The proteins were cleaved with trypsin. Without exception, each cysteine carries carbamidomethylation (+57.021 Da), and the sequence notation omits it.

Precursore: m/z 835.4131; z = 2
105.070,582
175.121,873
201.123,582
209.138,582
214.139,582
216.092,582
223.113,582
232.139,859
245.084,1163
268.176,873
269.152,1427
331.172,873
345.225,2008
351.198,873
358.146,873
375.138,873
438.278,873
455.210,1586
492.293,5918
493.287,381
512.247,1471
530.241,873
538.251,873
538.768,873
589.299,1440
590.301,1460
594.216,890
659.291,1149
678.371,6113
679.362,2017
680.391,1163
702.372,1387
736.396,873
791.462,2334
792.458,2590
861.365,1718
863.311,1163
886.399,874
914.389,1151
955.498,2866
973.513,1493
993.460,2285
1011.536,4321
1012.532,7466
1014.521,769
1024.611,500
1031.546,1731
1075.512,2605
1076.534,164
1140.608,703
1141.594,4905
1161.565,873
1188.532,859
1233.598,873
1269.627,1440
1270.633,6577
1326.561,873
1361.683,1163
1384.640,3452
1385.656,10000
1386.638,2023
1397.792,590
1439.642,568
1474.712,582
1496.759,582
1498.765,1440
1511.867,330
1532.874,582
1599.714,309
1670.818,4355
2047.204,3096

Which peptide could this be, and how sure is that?
ATIDEEGYIWFLGR
Match confidence: near certain
Other possibilities: none

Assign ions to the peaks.
y5 678.371, y4 492.293, y8 1011.536, y11 1384.640, y6 791.462, y3 345.225, b8-18 861.365, y10 1269.627, b6 659.291, y1 175.121, b5 530.241, y2 232.139

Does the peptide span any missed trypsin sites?
No missed sites.